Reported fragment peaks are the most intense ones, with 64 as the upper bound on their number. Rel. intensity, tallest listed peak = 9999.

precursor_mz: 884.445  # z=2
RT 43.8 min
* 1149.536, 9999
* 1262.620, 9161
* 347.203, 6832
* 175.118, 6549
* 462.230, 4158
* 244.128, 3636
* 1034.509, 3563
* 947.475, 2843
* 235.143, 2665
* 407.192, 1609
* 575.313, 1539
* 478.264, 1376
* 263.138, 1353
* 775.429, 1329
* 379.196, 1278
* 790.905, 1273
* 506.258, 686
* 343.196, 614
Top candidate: VYSGVLN(deam)SGDTVLN(deam)ATR
Conf.: very high, 99%
Alternatives: none close
Molecular formula: C75H122N20O29
Calculated monoisotopic mass: 1766.8687 Da
Backbone bonds with an ion: 11 of 16
Peak annotations: 175.118 y1, 235.143 a2, 244.128 internal SGV, 263.138 b2, 347.203 y3, 379.196 a4, 407.192 b4, 462.230 y4, 478.264 a5, 506.258 b5, 575.313 y5, 775.429 y7, 947.475 y9, 1034.509 y10, 1149.536 y11, 1262.620 y12

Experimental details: The peptides result from digestion with trypsin. MS/MS acquired on Q Exactive HF.